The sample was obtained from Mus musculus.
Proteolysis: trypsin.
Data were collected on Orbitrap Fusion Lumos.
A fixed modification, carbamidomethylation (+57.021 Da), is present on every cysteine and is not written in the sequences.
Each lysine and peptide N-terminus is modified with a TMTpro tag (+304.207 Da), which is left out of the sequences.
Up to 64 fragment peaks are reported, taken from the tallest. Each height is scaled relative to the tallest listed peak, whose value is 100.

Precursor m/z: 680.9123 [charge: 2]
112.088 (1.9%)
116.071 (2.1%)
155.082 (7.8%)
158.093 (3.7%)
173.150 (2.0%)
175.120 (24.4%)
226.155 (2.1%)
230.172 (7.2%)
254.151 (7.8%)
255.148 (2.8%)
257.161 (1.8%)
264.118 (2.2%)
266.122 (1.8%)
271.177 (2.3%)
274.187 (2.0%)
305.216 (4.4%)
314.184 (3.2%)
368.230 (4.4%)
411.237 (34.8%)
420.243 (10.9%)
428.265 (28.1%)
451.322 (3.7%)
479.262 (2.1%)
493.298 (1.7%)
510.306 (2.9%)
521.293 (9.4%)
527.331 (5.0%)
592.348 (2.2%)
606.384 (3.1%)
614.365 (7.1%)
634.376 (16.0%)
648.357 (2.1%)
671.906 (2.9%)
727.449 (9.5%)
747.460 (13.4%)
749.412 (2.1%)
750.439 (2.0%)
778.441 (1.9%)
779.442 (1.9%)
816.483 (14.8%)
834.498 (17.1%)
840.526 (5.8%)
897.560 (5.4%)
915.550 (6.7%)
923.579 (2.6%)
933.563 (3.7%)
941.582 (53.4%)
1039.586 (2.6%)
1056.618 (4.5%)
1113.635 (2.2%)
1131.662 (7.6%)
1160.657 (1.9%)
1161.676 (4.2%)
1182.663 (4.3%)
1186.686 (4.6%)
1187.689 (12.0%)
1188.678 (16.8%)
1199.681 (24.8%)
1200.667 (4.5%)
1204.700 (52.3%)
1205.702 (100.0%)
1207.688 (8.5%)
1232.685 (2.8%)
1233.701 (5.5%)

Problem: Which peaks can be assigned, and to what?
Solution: 112.088: imm(R-17), 155.082: int(PG), 158.093: y1-17, 175.120: y1, 254.151: int(VPG), 257.161: y2-17, 274.187: y2, 305.216: intact tag, 314.184: y3-17, 411.237: y4-17, 420.243: b1, 428.265: y4, 493.298: a2, 510.306: y5-17, 521.293: b2, 527.331: y5, 606.384: a3, 614.365: y6, 634.376: b3, 671.906: prec-18^2+, 727.449: y7, 747.460: b4, 816.483: b5-18, 834.498: b5, 840.526: y8, 915.550: b6-18, 923.579: y9-18, 933.563: b6, 941.582: y9

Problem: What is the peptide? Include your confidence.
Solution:
* DTLLSVPGVR	99%

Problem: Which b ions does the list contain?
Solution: b1, b2, b3, b4, b5 and b6.

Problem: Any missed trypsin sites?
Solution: There are none.

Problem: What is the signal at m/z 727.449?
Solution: The peak at m/z 727.449 is assigned to y7, which represents the last 7 residues (LSVPGVR), charge 1+.